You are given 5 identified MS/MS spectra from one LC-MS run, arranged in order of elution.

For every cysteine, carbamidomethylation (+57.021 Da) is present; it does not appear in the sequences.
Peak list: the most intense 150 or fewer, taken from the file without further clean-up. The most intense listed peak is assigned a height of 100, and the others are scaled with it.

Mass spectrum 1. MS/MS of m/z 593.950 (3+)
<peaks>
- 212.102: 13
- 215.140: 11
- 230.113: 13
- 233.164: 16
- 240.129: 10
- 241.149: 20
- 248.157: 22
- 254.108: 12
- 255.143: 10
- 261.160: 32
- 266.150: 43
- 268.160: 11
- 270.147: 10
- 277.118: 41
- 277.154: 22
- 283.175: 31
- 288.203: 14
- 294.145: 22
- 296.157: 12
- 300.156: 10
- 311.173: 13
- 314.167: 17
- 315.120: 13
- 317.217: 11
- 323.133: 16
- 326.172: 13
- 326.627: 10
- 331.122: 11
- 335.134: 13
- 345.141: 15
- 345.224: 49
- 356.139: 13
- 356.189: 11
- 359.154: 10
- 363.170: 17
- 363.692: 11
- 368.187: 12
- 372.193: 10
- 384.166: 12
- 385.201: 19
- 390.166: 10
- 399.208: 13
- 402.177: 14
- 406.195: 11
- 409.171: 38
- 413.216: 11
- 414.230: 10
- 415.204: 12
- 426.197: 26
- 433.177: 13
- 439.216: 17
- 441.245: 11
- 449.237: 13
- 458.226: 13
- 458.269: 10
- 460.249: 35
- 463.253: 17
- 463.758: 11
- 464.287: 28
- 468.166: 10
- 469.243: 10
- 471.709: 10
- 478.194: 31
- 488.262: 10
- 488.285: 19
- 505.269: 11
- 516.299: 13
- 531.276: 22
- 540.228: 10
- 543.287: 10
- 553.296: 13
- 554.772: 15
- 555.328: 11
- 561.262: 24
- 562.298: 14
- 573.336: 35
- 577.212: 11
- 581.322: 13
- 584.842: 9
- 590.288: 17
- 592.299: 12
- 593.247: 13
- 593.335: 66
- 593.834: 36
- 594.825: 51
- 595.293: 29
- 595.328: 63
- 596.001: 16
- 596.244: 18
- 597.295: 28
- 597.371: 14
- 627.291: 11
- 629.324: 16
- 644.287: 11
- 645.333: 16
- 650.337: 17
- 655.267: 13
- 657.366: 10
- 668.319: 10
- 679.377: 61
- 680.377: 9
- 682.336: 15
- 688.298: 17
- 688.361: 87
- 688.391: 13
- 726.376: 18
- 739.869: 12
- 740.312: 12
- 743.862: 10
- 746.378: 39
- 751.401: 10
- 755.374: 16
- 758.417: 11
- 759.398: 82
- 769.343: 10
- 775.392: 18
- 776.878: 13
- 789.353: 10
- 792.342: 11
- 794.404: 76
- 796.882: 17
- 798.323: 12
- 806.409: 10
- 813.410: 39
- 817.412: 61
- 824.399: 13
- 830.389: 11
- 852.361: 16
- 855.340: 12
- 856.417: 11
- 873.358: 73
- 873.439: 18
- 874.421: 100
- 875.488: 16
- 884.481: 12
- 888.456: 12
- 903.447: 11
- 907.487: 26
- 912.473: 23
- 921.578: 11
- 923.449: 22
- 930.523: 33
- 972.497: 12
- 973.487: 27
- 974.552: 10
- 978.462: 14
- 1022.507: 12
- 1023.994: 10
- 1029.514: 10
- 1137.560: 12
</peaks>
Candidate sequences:
1. GEDDKVNDLDSQFLGK (very likely, 90%)
Mods: none | Order not shown by the fragments: G1-V6, S11-Q12, L14-K16
Interpreted peaks:
* 317.217 = y3
* 464.287 = y4
* 644.287 = b6
* 679.377 = y6
* 680.377 = y6 iso1
* 794.404 = y7
* 855.340 = b8-H2O
* 873.358 = b8
* 907.487 = y8
* 1022.507 = y9

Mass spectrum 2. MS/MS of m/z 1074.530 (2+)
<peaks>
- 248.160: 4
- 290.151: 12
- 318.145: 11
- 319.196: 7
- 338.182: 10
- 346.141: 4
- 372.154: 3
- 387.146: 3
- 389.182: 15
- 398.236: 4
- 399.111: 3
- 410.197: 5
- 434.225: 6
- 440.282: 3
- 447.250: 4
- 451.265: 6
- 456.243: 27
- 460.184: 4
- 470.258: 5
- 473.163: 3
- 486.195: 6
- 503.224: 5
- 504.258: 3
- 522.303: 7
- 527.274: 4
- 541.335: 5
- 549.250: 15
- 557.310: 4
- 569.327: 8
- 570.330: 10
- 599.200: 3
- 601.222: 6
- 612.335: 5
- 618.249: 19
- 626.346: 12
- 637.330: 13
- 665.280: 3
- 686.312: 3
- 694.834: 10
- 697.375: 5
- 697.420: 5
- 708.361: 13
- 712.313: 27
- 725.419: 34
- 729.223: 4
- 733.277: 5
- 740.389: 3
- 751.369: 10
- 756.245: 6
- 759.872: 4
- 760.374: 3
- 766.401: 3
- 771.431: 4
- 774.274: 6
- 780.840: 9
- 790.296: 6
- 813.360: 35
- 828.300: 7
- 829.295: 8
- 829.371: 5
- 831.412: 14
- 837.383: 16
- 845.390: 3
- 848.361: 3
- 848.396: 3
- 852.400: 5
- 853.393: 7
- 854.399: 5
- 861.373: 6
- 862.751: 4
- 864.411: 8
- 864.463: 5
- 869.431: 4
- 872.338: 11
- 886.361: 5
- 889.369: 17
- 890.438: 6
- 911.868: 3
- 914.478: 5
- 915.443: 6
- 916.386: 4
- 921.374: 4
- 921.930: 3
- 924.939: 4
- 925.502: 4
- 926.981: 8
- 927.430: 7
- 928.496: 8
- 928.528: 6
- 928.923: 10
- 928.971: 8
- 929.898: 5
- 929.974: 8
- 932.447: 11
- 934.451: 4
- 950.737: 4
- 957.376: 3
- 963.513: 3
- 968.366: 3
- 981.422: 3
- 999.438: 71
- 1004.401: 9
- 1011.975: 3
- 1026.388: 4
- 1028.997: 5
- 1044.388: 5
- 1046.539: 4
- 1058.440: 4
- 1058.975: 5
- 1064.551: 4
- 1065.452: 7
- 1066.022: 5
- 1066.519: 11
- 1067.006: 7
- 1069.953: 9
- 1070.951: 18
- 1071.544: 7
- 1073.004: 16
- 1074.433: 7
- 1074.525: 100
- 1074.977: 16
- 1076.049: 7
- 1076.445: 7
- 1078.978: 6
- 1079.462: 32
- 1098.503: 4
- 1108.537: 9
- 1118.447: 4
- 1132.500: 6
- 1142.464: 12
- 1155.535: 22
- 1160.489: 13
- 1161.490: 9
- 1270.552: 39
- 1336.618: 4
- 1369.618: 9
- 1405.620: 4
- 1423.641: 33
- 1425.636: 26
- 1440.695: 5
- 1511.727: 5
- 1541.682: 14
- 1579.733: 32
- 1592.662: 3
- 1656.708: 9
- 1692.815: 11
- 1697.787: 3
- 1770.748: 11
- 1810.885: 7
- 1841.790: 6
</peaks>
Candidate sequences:
1. AVADVIGVSNDQDGVADAIYR (near certain, 99%)
Mods: none | Order not shown by the fragments: A1-V5, N10-D13, G14-V15, Y20-R21
Interpreted peaks:
* 338.182 = y2
* 451.265 = y3
* 456.243 = b5
* 473.163 = internal-NDQD
* 522.303 = y4
* 541.335 = a6
* 569.327 = b6
* 626.346 = b7
* 637.330 = y5
* 697.420 = a8
* 708.361 = y6
* 725.419 = b8
* 864.463 = y8
* 1066.022 = prec-NH3²⁺
* 1066.519 = prec-NH3²⁺ iso1
* 1074.525 = prec²⁺
* 1336.618 = y12
* 1405.620 = y13-H2O
* 1423.641 = y13
* 1440.695 = b15
* 1511.727 = b16
* 1579.733 = y15
* 1692.815 = y16
* 1697.787 = b18
* 1810.885 = b19

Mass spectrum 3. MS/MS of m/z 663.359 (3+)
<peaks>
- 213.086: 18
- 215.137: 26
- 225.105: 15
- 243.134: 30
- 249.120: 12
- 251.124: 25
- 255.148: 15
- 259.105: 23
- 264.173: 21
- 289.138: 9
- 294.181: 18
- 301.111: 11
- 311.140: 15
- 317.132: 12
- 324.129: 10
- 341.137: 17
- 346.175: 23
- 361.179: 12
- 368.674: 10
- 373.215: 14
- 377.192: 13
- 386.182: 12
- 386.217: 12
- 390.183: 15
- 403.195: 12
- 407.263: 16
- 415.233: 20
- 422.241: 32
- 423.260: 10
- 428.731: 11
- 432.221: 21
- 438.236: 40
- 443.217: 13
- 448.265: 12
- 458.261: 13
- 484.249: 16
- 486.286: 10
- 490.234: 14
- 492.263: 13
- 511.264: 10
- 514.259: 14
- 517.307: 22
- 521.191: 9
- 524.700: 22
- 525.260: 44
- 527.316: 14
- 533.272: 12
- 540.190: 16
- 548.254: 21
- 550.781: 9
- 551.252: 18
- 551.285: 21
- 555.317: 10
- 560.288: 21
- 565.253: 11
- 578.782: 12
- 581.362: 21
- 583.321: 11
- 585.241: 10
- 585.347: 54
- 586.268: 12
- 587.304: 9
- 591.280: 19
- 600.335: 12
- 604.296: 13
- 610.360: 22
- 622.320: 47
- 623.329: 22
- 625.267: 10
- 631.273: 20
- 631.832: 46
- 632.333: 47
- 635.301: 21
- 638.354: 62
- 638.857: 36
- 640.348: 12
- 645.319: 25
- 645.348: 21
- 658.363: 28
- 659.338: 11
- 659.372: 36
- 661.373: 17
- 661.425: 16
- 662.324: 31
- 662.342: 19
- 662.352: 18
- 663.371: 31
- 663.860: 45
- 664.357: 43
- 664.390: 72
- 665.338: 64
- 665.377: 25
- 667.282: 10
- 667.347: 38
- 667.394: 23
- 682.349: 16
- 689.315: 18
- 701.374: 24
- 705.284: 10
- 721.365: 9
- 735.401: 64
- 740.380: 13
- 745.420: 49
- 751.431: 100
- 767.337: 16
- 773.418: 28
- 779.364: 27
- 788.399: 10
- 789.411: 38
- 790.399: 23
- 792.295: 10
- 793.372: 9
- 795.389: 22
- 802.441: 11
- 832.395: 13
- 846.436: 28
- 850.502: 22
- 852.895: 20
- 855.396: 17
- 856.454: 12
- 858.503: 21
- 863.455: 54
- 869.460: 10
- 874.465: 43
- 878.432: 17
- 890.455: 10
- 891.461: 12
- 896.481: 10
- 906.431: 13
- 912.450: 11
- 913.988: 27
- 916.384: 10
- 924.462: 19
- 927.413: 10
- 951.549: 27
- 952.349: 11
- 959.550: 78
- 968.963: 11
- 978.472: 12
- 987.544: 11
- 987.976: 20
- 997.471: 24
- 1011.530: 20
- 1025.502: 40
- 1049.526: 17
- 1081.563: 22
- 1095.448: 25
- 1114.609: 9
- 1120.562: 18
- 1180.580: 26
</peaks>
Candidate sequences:
1. GLKPDVYTYTVIISGYAK (very likely, 95%)
Mods: none | Order not shown by the fragments: G1-V6, G15-K18
Interpreted peaks:
* 428.731 = b8-H2O²⁺
* 438.236 = y4
* 525.260 = y5
* 610.360 = b6
* 638.354 = y6
* 667.347 = b12-NH3²⁺
* 745.420 = a7
* 751.431 = y7
* 773.418 = b7
* 788.399 = y14-NH3²⁺
* 850.502 = y8
* 856.454 = b8-H2O
* 874.465 = b8
* 951.549 = y9
* 1114.609 = y10
* 1120.562 = b10-H2O
Apparently also in the isolation window: ELAFQLAEQFK [z=2] - b2 243.134, y2 294.181, y3 422.241, y4 551.285, y5 622.320, y6 735.401, y7 863.455, y9 1081.563

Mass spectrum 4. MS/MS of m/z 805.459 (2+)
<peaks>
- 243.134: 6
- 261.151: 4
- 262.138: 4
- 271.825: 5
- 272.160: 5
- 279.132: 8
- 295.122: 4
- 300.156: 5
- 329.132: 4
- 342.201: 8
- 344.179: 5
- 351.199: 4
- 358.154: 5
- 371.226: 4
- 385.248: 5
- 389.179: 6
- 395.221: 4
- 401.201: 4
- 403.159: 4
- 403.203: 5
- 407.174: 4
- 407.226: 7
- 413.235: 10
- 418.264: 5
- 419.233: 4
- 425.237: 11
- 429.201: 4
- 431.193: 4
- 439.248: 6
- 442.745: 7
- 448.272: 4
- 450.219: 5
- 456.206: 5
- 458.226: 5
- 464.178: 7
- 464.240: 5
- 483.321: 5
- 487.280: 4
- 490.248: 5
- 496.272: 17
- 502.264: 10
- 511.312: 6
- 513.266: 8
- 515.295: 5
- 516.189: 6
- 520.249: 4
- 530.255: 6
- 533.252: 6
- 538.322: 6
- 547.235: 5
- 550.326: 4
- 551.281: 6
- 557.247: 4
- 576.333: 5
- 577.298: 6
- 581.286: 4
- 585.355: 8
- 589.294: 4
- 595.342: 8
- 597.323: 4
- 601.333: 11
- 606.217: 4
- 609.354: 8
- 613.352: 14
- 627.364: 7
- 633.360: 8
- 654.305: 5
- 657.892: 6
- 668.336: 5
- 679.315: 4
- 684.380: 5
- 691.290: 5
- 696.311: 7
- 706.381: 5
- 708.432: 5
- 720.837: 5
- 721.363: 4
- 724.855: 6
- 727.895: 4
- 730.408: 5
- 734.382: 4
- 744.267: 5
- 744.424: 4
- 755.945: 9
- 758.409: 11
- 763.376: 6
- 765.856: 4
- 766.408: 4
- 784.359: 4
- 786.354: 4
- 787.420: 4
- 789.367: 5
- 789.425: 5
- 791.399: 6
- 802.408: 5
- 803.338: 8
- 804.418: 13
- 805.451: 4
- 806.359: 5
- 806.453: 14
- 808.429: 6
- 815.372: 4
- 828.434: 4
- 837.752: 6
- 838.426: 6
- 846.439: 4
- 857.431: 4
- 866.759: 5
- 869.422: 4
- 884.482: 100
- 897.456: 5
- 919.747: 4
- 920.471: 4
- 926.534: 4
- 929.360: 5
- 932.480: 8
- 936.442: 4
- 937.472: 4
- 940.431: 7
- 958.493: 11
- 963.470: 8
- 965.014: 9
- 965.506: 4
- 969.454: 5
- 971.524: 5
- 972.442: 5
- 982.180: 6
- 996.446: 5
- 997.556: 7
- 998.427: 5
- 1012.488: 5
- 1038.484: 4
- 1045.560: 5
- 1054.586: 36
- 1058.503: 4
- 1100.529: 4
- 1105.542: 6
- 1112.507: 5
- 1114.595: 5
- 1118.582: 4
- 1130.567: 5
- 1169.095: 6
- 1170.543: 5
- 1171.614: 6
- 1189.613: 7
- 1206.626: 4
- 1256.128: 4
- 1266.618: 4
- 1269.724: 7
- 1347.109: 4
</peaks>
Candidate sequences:
1. EIVTLGIPSVSPIER (near certain, 99%)
Mods: none | Order not shown by the fragments: E1-I2, T4-L5, S9-V10, S11-R15
Interpreted peaks:
* 243.134 = b2
* 272.160 = internal-TLG
* 342.201 = b3
* 371.226 = internal-VTLG
* 425.237 = b4-H2O
* 442.745 = y8²⁺
* 538.322 = b5-H2O
* 585.355 = a6
* 595.342 = b6-H2O
* 601.333 = y5
* 613.352 = b6
* 708.432 = b7-H2O
* 787.420 = y7
* 884.482 = y8
* 997.556 = y9
* 1054.586 = y10

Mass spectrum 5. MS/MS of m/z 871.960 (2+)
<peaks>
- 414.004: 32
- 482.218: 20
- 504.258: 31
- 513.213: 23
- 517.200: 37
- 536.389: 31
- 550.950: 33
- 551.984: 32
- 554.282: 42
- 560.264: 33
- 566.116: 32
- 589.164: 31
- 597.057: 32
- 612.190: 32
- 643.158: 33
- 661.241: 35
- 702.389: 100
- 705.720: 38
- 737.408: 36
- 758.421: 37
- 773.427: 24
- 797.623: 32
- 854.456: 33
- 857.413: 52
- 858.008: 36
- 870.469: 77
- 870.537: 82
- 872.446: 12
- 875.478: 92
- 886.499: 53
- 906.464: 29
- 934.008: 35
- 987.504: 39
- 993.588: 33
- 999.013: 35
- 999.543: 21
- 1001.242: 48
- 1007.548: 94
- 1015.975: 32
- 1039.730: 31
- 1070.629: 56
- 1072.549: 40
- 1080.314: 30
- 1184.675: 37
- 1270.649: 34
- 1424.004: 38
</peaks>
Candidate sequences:
1. DVASWNALIAGLVSGNR (very likely, 90%)
Mods: none | Order not shown by the fragments: D1-W5, A7-L8, G11-R17
Interpreted peaks:
* 702.389 = y7
* 773.427 = y8
* 857.413 = b8
* 1070.629 = y11
* 1184.675 = y12

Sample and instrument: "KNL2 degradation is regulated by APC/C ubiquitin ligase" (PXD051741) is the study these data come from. Material from Arabidopsis thaliana was analysed. Sample conditions: extract: IgG bead affinity purification, in-gel tryptic digest. Proteins were cut into peptides with trypsin. Spectra from maXis.